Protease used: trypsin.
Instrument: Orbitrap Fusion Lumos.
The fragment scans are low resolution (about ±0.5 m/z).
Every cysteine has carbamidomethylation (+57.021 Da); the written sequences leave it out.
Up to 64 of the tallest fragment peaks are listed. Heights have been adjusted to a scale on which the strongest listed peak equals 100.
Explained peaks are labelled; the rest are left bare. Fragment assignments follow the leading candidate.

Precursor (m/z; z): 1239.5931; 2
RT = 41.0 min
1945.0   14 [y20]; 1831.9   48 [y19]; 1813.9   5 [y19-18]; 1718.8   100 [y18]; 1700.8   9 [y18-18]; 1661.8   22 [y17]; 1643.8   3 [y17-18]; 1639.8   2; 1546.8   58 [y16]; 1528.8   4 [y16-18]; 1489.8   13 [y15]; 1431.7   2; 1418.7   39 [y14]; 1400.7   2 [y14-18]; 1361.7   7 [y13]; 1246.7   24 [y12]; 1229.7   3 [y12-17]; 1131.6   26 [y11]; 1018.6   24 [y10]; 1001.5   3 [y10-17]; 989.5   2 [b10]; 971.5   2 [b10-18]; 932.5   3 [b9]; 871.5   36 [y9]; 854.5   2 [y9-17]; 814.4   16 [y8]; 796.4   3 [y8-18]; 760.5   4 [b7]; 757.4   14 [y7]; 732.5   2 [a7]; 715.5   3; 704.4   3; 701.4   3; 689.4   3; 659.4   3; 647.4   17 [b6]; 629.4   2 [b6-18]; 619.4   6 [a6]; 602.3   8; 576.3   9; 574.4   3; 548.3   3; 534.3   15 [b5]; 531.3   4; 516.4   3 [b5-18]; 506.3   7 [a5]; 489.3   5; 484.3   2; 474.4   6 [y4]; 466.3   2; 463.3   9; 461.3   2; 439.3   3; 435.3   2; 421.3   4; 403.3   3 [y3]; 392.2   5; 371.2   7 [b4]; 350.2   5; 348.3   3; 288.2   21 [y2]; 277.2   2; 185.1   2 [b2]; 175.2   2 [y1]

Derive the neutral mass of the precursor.
2477.172 Da [(m/z − 1.00728) × 2].

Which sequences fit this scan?
ALADYLLGDGAGDDLFGGPGEADIR
Chance of being right: 0.99

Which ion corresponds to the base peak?
m/z 1718.8 corresponds to y18, i.e. the last 18 residues (GDGAGDDLFGGPGEADIR), charge 1+.